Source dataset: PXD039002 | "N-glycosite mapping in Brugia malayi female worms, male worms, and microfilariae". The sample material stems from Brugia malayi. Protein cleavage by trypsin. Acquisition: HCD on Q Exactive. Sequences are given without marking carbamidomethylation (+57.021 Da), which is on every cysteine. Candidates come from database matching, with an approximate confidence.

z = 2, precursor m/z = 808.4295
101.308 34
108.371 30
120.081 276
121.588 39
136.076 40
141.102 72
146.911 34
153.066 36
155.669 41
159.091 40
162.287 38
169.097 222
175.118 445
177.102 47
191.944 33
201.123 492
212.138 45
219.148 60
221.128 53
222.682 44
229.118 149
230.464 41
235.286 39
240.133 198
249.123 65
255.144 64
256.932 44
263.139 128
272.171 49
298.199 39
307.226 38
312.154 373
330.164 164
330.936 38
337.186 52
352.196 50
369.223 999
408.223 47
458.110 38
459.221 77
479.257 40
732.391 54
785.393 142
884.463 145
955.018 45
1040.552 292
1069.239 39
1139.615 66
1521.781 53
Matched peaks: 175.118 is y1; 272.171 is y2; 369.223 is y3; 785.393 is y7; 884.463 is y8; 1040.552 is y10; 1139.615 is y11; 229.118 is b2; 330.164 is b3; 732.391 is b7; 255.144 is y2-17; 352.196 is y3-17; 312.154 is b3-18; 459.221 is b4-18; 201.123 is a2; 221.128 is int(TF-28); 249.123 is int(TF); 120.081 is immonium F
Top candidate: DITFVGVVGMLDPPR (prob. 0.80); else DLTFVGVVGMLDPPR (prob. 0.20)
Leucine and isoleucine cannot be told apart here.
Precursor neutral mass: 1614.844 Da